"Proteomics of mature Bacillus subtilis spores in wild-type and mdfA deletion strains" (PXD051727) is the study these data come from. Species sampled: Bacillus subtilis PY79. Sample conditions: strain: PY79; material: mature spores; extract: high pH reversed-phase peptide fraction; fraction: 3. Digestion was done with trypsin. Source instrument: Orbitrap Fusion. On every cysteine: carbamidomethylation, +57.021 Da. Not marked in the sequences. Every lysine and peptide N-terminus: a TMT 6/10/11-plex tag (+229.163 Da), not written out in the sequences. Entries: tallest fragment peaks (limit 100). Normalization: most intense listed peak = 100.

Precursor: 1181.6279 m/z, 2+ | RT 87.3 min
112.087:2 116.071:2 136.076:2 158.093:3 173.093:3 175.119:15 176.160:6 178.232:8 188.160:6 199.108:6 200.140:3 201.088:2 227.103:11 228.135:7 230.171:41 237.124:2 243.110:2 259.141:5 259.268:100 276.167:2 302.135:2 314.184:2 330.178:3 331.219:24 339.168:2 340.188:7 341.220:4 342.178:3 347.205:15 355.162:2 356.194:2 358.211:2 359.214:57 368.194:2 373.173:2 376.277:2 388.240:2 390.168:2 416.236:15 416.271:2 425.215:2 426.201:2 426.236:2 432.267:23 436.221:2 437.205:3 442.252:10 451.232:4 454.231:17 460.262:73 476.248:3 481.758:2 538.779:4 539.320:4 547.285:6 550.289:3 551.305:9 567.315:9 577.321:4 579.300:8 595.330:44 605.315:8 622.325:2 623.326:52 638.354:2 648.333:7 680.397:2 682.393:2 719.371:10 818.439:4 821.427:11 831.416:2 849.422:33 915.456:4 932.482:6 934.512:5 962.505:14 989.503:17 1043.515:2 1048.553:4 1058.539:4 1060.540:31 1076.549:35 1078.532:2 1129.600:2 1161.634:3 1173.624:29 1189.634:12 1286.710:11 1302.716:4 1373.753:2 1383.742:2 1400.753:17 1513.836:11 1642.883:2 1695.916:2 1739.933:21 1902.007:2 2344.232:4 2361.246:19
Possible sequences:
#1 ETYPELNIIAGNVATAEATR	very strong
Elemental formula: C100[13C]4H169N26[15N]O35
Error: +1.4 ppm
Explained intensity: 76%
Backbone bonds with an ion: 19 of 19
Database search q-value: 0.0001
Protein: Inosine-5'-monophosphate dehydrogenase (guaB, P21879)
Protein positions: 269-288
Protein's organism: Bacillus subtilis
Fragment assignments: y1 = 175.119, y2 = 276.167, y3 = 347.205, y4 = 476.248, y5 = 547.285, y6 = 648.333, y7 = 719.371, y8 = 818.439, y9 = 932.482, y10 = 989.503, y11 = 1060.540, y12 = 1173.624, y13 = 1286.710, y14 = 1400.753, y15 = 1513.836, y16 = 1642.883, y17 = 1739.933, b1 = 359.214, b2 = 460.262, b3 = 623.326, b5 = 849.422, b6 = 962.505, b7 = 1076.549, b8 = 1189.634, b9 = 1302.716, b10 = 1373.753, y1-17 = 158.093, y2-17 = 259.141, y3-17 = 330.178, y9-17 = 915.456, y11-17 = 1043.515, b2-18 = 442.252, b3-18 = 605.315, b5-18 = 831.416, b7-18 = 1058.539, a1 = 331.219, a2 = 432.267, a3 = 595.330, a5 = 821.427, a6 = 934.512, a7 = 1048.553, a8 = 1161.634, internal AT = 173.093, internal PE-28 = 199.108, internal LN-28 = 200.140, internal AE = 201.088, internal PE = 227.103, internal LN = 228.135, internal AGN = 243.110, internal TAE = 302.135, internal PEL = 340.188, internal LNI = 341.220, internal AGNV = 342.178, internal IAGN = 356.194, internal ATAE = 373.173, internal YPE = 390.168, internal PELN = 454.231, internal PELNI = 567.315, internal PELNII = 680.397, Imm-R-17 = 112.087, Imm-Y = 136.076, tag ion = 230.171